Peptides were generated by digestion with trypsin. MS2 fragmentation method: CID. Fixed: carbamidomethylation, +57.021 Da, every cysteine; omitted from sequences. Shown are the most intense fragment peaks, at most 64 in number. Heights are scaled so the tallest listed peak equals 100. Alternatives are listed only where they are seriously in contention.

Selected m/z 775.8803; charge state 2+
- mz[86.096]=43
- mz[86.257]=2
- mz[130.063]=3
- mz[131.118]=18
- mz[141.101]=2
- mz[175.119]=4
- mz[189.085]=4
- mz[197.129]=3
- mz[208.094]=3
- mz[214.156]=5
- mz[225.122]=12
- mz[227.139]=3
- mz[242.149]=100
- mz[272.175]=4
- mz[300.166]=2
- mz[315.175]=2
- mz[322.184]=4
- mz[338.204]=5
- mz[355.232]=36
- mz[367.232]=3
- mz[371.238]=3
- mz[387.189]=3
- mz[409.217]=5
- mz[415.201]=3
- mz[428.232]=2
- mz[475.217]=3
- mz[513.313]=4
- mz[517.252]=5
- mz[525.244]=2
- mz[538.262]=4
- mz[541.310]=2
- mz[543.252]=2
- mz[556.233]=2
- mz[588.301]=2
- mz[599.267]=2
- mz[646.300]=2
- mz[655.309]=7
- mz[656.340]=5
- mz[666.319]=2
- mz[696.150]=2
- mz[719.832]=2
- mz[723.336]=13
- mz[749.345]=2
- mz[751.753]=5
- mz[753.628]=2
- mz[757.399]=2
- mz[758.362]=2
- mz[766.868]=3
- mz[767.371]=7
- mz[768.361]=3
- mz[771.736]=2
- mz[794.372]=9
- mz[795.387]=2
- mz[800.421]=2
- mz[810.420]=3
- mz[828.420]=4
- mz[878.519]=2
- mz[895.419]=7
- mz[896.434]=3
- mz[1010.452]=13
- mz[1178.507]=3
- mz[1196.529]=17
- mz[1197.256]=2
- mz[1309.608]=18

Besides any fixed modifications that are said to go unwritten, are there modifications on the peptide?
No.

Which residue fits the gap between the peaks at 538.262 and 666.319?
The separation is 128.057, consistent with glutamine (Q) at residue mass 128.059.

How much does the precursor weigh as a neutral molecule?
Applying (m/z − 1.00728) × 2 yields 1549.746 Da.

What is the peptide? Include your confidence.
LQIWDTAGQESFR
Certainty: very high, 99%

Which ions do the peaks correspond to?
175.119 y1
322.184 y2
409.217 y3
538.262 y4
666.319 y5
723.336 y6
794.372 y7
895.419 y8
1010.452 y9
1196.529 y10
1309.608 y11
655.309 y11²⁺
242.149 b2
355.232 b3
541.310 b4
656.340 b5
828.420 b7
1178.507 y10-H2O
646.300 y11-H2O²⁺
225.122 b2-NH3
338.204 b3-NH3
810.420 b7-H2O
214.156 a2
513.313 a4
800.421 a7
766.868 precursor-H2O²⁺
767.371 precursor-NH3²⁺
543.252 int. QIWD
86.096 imm(L/I)

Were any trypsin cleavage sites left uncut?
It has none.

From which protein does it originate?
RAB2A, member RAS onco family (RAB2A, A0A9L0T9H4), residues 95 to 107; number of other genes with the same peptide: 1.

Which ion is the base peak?
The ion b2 gives the peak at m/z 242.149; it corresponds to the first 2 residues (LQ), charge 1+.

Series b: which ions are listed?
b2, b3, b4, b5 and b7.